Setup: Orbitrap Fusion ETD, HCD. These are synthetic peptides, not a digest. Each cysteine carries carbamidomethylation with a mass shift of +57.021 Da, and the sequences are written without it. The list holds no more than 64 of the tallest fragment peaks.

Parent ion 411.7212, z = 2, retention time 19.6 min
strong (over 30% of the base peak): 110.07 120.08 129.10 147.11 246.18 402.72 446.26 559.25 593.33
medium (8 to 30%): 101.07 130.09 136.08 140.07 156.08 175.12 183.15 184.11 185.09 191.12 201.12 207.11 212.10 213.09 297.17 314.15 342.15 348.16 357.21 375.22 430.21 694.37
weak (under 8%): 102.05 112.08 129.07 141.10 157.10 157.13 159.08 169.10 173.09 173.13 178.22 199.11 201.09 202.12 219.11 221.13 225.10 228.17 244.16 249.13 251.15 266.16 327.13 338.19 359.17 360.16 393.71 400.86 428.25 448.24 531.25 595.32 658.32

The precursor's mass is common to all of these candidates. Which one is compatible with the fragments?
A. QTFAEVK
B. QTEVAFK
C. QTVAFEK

Choice A, QTFAEVK.

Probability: 99%
Fragment annotation:
y1 +K: 147.11
y2 +V: 246.18
y3 +E: 375.22
y4 +A: 446.26
y5 +F: 593.33
y5++: 297.17
y6 +T: 694.37
y1-H2O: 129.10
y1-NH3: 130.09
y2-H2O: 228.17
y3-H2O: 357.21
y4-H2O: 428.25
b2-H2O: 212.10
b2-NH3: 213.09
b3-H2O: 359.17
b3-NH3: 360.16
b4-H2O: 430.21
b5-H2O: 559.25
b6-H2O: 658.32
a1: 101.07
a2: 202.12
precursor-H2O++: 402.72
AE-CO internal: 173.09
FA-CO internal: 191.12
AE internal: 201.09
FA internal: 219.11
TF-CO internal: 221.13
TF internal: 249.13
FAE internal: 348.16
immonium E: 102.05
immonium F: 120.08